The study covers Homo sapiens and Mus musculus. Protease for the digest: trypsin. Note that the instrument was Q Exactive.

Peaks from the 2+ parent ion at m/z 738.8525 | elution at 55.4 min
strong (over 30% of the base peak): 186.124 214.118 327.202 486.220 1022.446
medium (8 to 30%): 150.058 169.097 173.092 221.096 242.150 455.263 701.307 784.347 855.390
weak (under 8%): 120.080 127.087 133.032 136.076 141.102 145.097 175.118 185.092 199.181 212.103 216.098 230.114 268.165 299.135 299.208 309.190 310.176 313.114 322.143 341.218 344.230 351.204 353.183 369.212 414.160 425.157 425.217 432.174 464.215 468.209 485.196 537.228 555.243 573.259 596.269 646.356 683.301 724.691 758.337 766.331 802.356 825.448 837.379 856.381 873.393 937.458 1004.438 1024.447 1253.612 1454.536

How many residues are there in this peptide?
Its length is 14 residues.

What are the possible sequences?
NVLQPSSVDSQTAM
How sure: 99%

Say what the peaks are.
[(214.118, "b(2)+"), (186.124, "a(2)+"), (327.202, "b(3)+"), (1022.446, "y(10)+"), (486.220, "PSSVD internal"), (242.150, "LQ internal"), (150.058, "y(1)+"), (455.263, "b(4)+"), (221.096, "y(2)+"), (173.092, "TA internal"), (145.097, "TA-CO internal"), (432.174, "DSQT internal"), (1004.438, "y(10)-H2O+"), (299.208, "a(3)+"), (825.448, "b(8)+"), (216.098, "SQ internal"), (309.190, "b(3)-H2O+"), (322.143, "y(3)+"), (341.218, "VLQ internal"), (185.092, "PS internal"), (212.103, "QT-H2O internal"), (310.176, "b(3)-NH3+"), (230.114, "QT internal")]

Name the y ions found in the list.
y1, y2, y3 and y10.

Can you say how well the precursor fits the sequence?
The m/z should be 738.8536 in theory, so the error is -1.5 ppm.

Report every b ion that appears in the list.
b2, b3, b4 and b8.